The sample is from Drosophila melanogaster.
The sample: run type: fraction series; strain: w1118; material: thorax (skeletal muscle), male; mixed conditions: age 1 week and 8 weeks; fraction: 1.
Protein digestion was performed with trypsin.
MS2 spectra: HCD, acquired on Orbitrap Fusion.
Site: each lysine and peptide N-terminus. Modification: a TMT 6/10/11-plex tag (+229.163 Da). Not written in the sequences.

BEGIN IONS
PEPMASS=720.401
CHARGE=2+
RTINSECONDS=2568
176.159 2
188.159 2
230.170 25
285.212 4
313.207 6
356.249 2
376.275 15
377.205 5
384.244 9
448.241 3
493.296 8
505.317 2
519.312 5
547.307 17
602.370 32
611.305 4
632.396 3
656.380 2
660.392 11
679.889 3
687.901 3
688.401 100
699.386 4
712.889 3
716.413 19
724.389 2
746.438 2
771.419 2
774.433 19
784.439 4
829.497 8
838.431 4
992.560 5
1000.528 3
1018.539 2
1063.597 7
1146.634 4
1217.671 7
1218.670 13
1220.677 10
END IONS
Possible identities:
1) M(ox)AYINPEK	confident
Modifications: oxidation on M1 | Formula: C59[13C]8H108N12[15N]2O18S | Share of listed intensity explained: 77% | Bond coverage: 7 of 7 | Protein: Stress-induced-phosphoprotein 1 (Stip1, Q9VPN5) | Position in protein: 302-309 | Species: Drosophila melanogaster | Order not fixed by the main ion series: none
Labelled peaks: precursor-CH4SO^2 at 688.401, y3 at 602.370, intact tag at 230.170, b5-CH4SO at 774.433, y4 at 716.413, b3-CH4SO at 547.307, y1 at 376.275, b4-CH4SO at 660.392, b2-CH4SO at 384.244, y5 at 829.497, y7 at 1063.597, y6 at 992.560, b1 at 377.205, b3 at 611.305, b5 at 838.431, y4-NH3 at 699.386, b7-CH4SO at 1000.528, b2 at 448.241, b4 at 724.389, y2 at 505.317